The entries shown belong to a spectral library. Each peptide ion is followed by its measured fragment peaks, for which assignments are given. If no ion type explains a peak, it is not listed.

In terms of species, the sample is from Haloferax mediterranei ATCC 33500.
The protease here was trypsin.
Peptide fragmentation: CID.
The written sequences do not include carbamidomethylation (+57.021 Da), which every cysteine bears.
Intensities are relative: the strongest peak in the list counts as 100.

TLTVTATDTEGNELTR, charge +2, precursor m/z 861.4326
mass=173.13;height=34 "internal-TV-CO"
mass=187.14;height=69 "a2"
mass=201.12;height=21 "internal-TV"
mass=215.14;height=100 "b2"
mass=276.17;height=16 "y2"
mass=284.16;height=19 "internal-TVT-H2O"
mass=298.18;height=57 "b3-H2O"
mass=302.17;height=13 "internal-TVT"
mass=316.18;height=44 "b3"
mass=373.21;height=19 "internal-TVTA"
mass=387.26;height=22 "a4"
mass=397.24;height=75 "b4-H2O"
mass=415.25;height=15 "b4"
mass=516.30;height=20 "b5"
mass=587.34;height=21 "b6"
mass=654.30;height=15 "y12 2+"
mass=689.36;height=14 "y6"
mass=745.36;height=26 "y14-H2O 2+"
mass=754.37;height=22 "y14 2+"
mass=818.41;height=14 "y7"
mass=852.43;height=25 "precursor-H2O 2+"
mass=919.45;height=30 "y8"
mass=1034.47;height=40 "y9"
mass=1135.52;height=59 "y10"
mass=1206.55;height=60 "y11"
mass=1307.61;height=76 "y12"
ID confidence: 99%